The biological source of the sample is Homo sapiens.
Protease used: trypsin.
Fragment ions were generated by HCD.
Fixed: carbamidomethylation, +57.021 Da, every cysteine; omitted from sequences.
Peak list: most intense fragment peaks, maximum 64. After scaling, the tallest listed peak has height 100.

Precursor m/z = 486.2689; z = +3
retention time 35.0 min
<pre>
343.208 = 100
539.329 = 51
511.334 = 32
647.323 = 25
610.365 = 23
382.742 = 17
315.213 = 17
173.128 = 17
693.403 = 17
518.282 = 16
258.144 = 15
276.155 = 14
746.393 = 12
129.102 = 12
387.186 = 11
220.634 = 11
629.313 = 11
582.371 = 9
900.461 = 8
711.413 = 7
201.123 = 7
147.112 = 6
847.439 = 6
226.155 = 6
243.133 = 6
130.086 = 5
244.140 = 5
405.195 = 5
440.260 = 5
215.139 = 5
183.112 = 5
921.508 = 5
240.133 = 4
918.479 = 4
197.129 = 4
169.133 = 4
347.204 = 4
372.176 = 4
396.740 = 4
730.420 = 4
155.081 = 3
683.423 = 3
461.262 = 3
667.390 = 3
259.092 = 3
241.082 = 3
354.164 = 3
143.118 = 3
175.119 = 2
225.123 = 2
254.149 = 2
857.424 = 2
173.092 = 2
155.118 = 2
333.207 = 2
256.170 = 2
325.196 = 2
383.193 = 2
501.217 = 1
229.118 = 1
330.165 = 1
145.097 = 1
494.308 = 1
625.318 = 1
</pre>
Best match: RSVPVATVELEEK, confident
Chemical formula: C63H109N17O22
Calculated monoisotopic mass: 1455.7933 Da
Precursor mass error: -5.8 ppm
Explained intensity: 90%
Backbone bonds with an ion: 11 of 12
Source protein: RNA polymerase II elongation factor ELL3 (ELL3, Q9HB65)
Measured neutral mass: 1455.785 Da
Order not fixed by the main ion series: R1-S2
Marked peaks: [(129.102, "y1-H2O"), (130.086, "y1-NH3"), (145.097, "internal-AT-CO"), (147.112, "y1"), (155.081, "internal-AT-H2O"), (169.133, "internal-VP-CO"), (173.092, "internal-AT"), (173.128, "internal-TV-CO"), (183.112, "internal-TV-H2O"), (197.129, "internal-VP"), (201.123, "internal-TV"), (215.139, "internal-EL-CO"), (220.634, "b4(2+)"), (225.123, "internal-EL-H2O"), (229.118, "internal-VE"), (241.082, "internal-EE-H2O"), (243.133, "internal-EL"), (244.140, "b2"), (258.144, "y2-H2O"), (259.092, "internal-EE"), (276.155, "y2"), (315.213, "a3"), (325.196, "b3-H2O"), (330.165, "internal-TVE"), (343.208, "b3"), (347.204, "b7-H2O(2+)"), (354.164, "internal-ELE-H2O"), (372.176, "internal-ELE"), (387.186, "y3-H2O"), (396.740, "b8-H2O(2+)"), (405.195, "y3"), (440.260, "b4"), (461.262, "b9-H2O(2+)"), (501.217, "internal-ELEE"), (511.334, "a5"), (518.282, "y4"), (539.329, "b5"), (582.371, "a6"), (610.365, "b6"), (629.313, "y5-H2O"), (647.323, "y5"), (683.423, "a7"), (693.403, "b7-H2O"), (711.413, "b7"), (746.393, "y6"), (847.439, "y7"), (900.461, "y8-H2O"), (918.479, "y8"), (921.508, "b9-H2O")]